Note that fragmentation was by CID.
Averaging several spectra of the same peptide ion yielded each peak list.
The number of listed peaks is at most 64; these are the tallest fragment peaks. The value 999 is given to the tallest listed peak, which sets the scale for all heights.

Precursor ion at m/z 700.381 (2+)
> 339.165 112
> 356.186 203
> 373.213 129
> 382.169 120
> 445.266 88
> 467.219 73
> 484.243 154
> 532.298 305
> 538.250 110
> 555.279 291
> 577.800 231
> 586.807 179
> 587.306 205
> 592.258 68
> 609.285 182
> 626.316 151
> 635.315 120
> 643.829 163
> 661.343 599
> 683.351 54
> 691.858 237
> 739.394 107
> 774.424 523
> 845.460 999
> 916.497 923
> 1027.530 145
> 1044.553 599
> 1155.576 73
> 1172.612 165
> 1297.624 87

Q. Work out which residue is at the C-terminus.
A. Lysine, symbol K.

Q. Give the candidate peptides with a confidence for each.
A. LNQQAAIESQGLK
Certainty: almost certain, 99%

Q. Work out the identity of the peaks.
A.
845.460	y8
916.497	y9
1044.553	y10
661.343	y6
774.424	y7
532.298	y5
555.279	b5
691.858	precursor-NH3++
577.800	y11-H2O++
587.306	y11++ isotope
356.186	b3
609.285	b6-NH3
586.807	y11++
1172.612	y11
643.829	y12++
484.243	b4
626.316	b6
1027.530	y10-NH3
635.315	y12-NH3++
339.165	b3-NH3
538.250	b5-NH3
739.394	b7
445.266	y4
1155.576	y11-NH3
467.219	b4-NH3

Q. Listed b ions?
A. b3, b4, b5, b6 and b7.

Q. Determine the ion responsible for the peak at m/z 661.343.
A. The ion observed at m/z 661.343 is y6. It represents the last 6 residues (ESQGLK), charge 1+.

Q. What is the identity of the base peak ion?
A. You are looking at y8 at m/z 845.460, which corresponds to the last 8 residues (AIESQGLK), charge 1+.